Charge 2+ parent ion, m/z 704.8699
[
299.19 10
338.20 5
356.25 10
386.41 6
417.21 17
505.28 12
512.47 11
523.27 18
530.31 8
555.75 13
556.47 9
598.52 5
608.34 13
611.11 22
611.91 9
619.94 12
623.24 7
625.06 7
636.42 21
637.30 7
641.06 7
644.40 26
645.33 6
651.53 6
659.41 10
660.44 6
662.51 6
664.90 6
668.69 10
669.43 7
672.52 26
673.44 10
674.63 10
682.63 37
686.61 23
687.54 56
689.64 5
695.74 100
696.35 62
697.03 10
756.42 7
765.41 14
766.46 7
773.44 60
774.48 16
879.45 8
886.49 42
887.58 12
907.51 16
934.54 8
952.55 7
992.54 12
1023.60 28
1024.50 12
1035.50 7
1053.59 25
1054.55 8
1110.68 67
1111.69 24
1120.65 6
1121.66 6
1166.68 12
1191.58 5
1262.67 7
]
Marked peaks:
417.21 → y3
530.31 → y4
644.40 → y5
773.44 → y6
886.49 → y7
1023.60 → y8
512.47 → y8 2+
1110.68 → y9
555.75 → y9 2+
619.94 → y10 2+
299.19 → b2
523.27 → b4
636.42 → b5
765.41 → b6
879.45 → b7
992.54 → b8
1120.65 → b9
756.42 → y6-NH3
505.28 → b4-H2O
608.34 → a5
695.74 → prec-H2O 2+
637.30 → b5 isotope
645.33 → y5 isotope
766.46 → b6 isotope
774.48 → y6 isotope
887.58 → y7 isotope
1024.50 → y8 isotope
1111.69 → y9 isotope
Interpretation: [+57.0215]-LQSHIENLQNR (80%)

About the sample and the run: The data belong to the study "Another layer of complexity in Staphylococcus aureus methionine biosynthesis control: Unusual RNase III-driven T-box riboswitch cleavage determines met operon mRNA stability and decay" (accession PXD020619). Species of origin: Staphylococcus aureus subsp. aureus str. Newman. Sample conditions: strain: Newman; material: cells; medium: chemically defined medium without methionine; treatment: methionine addition after methionine deprivation; dose: 10 mM methionine; time: 240 min after methionine addition; method: Orbitrap Elite, label-free. Protease for the digest: trypsin. For these spectra the fragmentation method was CID. Fragment m/z values are accurate only to about 0.5.